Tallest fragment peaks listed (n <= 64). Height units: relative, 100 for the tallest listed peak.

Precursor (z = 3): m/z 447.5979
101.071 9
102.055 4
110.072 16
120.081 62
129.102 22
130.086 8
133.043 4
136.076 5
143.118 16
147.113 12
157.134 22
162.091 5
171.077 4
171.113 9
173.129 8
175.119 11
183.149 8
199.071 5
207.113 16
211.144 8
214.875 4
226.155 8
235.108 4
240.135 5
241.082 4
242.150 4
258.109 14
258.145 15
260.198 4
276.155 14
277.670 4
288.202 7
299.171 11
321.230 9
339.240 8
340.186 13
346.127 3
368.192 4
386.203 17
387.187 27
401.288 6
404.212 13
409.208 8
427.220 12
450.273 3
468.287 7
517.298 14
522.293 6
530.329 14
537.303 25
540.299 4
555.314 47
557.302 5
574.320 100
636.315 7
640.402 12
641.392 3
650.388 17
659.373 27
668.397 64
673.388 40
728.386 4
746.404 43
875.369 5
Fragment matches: 147.11 is y1; 276.16 is y2; 404.21 is y3; 517.30 is y4; 574.32 is y5; 673.39 is y6; 226.16 is b2; 339.24 is b3; 468.29 is b4; 555.31 is b5; 668.40 is b6; 129.10 is y1-H2O; 130.09 is y1-NH3; 258.15 is y2-H2O; 386.20 is y3-H2O; 387.19 is y3-NH3; 321.23 is b3-H2O; 450.27 is b4-H2O; 537.30 is b5-H2O; 650.39 is b6-H2O; 640.40 is a6; 143.12 is int. GL-CO; 171.11 is int. GL; 183.15 is int. PL-CO; 211.14 is int. PL; 242.15 is int. LQ; 258.11 is int. QE; 299.17 is int. GLQ; 340.19 is int. PLE; 427.22 is int. PLES; 540.30 is int. PLESI; 101.07 is imm. Q; 102.06 is imm. E
Sequences that fit:
1. KPLESIVGLQEK (prob. 0.99)
Modifications: none
Elemental formula: C60H105N15O19
Calculated mass: 1339.7711 Da
Mass error: +0.6 ppm
Protein: Phosphoglucosamine mutase (glmM, A0AAI8MN25)
Residues: 393-404
Measured neutral mass: 1339.772 Da
Order not shown by the fragments: K1-P2

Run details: In terms of species, the sample is from Helicobacter cinaedi CCUG 18818 = ATCC BAA-847. Sample conditions: strain: ATCC BAA-847. Enzymatic digestion was performed using trypsin. The measurements were made on Q Exactive HF.